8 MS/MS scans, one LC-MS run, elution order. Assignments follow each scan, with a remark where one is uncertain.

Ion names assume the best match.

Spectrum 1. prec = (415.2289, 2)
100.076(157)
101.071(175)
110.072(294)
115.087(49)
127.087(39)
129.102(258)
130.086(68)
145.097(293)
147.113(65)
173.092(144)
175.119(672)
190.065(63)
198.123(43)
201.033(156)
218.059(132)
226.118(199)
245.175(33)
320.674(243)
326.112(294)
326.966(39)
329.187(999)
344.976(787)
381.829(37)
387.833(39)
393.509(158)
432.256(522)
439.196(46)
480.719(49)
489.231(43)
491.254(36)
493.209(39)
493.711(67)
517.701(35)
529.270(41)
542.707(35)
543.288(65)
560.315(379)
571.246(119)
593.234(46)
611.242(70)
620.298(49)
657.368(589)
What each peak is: 175.119: y1; 432.256: y4; 560.315: y5; 657.368: y6; 329.187: y6 2+; 173.092: b2; 543.288: y5-NH3; 320.674: y6-NH3 2+; 145.097: a2; 198.123: int. PQ-CO; 226.118: int. PQ; 101.071: imm Q
Top hit: ATPQGVTR (confidence 95%)

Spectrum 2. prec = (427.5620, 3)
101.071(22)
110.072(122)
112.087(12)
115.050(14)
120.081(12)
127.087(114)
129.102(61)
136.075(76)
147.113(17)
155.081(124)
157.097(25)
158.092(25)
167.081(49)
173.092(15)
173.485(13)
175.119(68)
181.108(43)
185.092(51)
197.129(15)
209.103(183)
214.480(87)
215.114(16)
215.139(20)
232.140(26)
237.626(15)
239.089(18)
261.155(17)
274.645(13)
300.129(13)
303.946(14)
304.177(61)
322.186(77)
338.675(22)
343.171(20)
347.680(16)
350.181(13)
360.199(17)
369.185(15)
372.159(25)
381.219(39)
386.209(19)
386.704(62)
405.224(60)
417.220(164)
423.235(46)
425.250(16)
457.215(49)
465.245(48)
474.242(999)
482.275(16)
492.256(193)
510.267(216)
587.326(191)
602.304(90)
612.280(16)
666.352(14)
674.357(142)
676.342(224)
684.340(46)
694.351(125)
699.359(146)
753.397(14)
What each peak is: 175.119: y1; 232.140: y2; 360.199: y3; 417.220: y4; 474.242: y5; 237.626: y5 2+; 587.326: y6; 674.357: y7; 386.209: y8 2+; 209.103: b2; 322.186: b3; 423.235: b4; 510.267: b5; 694.351: b7; 347.680: b7 2+; 158.092: y1-NH3; 215.114: y2-NH3; 343.171: y3-NH3; 457.215: y5-NH3; 753.397: y8-H2O; 304.177: b3-H2O; 405.224: b4-H2O; 492.256: b5-H2O; 676.342: b7-H2O; 338.675: b7-H2O 2+; 181.108: a2; 482.275: a5; 666.352: a7; 115.050: int. GG; 157.097: int. SP-CO; 167.081: int. SP-H2O; 185.092: int. SP; 197.129: int. LT-H2O; 215.139: int. LT; 300.129: int. GGQG; 101.071: imm Q; 110.072: imm H; 112.087: imm R-NH3
Top hit: HALTSPSLGGQGR (confidence 99%)

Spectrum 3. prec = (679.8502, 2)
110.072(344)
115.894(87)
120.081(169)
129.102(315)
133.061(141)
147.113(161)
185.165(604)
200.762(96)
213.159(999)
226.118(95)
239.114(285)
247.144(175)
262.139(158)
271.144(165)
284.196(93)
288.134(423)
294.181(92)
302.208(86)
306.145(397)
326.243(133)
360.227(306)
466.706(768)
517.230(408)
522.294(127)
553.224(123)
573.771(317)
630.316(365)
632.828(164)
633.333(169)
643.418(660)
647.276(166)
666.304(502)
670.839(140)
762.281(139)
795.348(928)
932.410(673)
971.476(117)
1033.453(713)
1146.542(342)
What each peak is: 553.224: y4; 666.304: y5; 795.348: y6; 932.410: y7; 466.706: y7 2+; 1033.453: y8; 517.230: y8 2+; 1146.542: y9; 573.771: y9 2+; 630.316: y10 2+; 213.159: b2; 326.243: b3; 185.165: a2; 670.839: parent-H2O 2+; 239.114: int. TH; 110.072: imm H
Top hit: VLLTHEIMC(+57.02)SR (confidence 99%)

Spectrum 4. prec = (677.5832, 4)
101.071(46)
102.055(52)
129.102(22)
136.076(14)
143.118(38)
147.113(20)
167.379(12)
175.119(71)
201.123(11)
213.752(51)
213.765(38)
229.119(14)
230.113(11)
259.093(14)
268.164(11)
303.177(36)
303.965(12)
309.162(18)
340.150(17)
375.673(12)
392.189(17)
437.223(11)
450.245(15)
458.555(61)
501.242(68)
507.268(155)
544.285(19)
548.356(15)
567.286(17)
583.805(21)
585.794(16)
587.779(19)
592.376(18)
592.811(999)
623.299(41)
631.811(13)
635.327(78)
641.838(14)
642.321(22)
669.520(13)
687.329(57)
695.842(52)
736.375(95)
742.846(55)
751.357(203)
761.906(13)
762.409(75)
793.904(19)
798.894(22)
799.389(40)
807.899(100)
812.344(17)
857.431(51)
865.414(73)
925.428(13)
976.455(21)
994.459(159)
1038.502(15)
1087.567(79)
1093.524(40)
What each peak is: 175.119: y1; 303.177: y2; 450.245: y3; 507.268: y4; 635.327: y5; 736.375: y6; 865.414: y7; 994.459: y8; 1093.524: y9; 642.321: b5; 587.779: b9 2+; 392.189: b9 3+; 623.299: b10 2+; 687.329: b11 2+; 458.555: b11 3+; 751.357: b12 2+; 501.242: b12 3+; 807.899: b13 2+; 857.431: b14 2+; 976.455: y8-H2O; 742.846: b12-NH3 2+; 798.894: b13-H2O 2+; 799.389: b13-NH3 2+; 201.123: int. VE-CO; 229.119: int. VE; 230.113: int. TQ; 259.093: int. EE; 101.071: imm Q; 102.055: imm E
Top hit: RLQEDKEQM(+15.99)AQQLVEETQGFQR (confidence 99%)

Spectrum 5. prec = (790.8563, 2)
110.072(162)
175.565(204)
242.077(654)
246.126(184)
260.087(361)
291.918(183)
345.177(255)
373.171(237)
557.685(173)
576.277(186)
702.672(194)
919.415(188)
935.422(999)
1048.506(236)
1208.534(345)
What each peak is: 576.277: y4; 935.422: y8; 1048.506: y9; 1208.534: y10; 260.087: b3; 373.171: b4; 242.077: b3-H2O; 345.177: a4
Top hit: DSGIC(+57.02)ISASNWQDK (confidence 90%)

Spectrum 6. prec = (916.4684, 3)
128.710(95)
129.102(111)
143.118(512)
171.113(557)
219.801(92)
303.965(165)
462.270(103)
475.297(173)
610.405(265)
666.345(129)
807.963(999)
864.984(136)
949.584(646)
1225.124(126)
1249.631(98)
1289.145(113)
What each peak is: 610.405: y5; 949.584: y8; 475.297: y8 2+; 807.963: y14 2+; 864.984: y15 2+; 1289.145: y22 2+; 171.113: b2; 143.118: a2; 666.345: int. PPEKVD
Top hit: AVEDEQM(+15.99)TVNPPEKVDPELPKPLR (confidence 60%)

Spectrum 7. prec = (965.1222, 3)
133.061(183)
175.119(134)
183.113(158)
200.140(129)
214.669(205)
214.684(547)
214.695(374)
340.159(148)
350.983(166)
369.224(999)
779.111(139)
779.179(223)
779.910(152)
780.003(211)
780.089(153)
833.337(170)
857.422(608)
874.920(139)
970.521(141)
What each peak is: 175.119: y1; 369.224: y3; 857.422: y9; 970.521: y10; 340.159: int. QPN
Top hit: MIQNQNAAFQPNQYQM(+15.99)LGGPGGYPPR (confidence 50%); else M(+15.99)IQNQNAAFQPNQYQMLGGPGGYPPR (confidence 10%)

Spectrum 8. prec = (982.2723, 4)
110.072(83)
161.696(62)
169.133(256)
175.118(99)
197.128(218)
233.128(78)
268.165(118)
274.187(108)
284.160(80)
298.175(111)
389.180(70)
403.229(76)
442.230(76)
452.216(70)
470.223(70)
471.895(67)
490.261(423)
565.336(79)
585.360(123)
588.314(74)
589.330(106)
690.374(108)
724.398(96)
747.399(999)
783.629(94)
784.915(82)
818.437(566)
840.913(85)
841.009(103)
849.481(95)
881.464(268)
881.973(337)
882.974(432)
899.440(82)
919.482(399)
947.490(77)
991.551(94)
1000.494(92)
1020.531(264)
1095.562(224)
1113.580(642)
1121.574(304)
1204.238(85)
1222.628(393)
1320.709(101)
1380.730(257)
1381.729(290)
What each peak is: 175.118: y1; 274.187: y2; 403.229: y3; 490.261: y4; 589.330: y5; 690.374: y6; 747.399: y7; 818.437: y8; 919.482: y9; 1020.531: y10; 1121.574: y11; 1222.628: y12; 947.490: y19 2+; 899.440: b9; 1000.494: b10; 1113.580: b11; 1380.730: b14; 1095.562: b11-H2O; 169.133: int. PV-CO; 197.128: int. PV; 268.165: int. PVA; 298.175: int. PTV; 565.336: int. PVAPTV; 1381.729: b14 M+1
Top hit: EKDSAPTAVTIPVAPTVVNAAAPSTTTLTTTTAGTVSEVR (confidence 90%)

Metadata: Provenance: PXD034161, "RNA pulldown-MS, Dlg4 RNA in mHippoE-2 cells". Species sampled: Mus musculus. Sample details: strain: mHippoE-2; material: hippocampal cell line lysate; extract: RNA pulldown, streptavidin-agarose, biotin elution. Protease: trypsin. The data come from Q Exactive HF.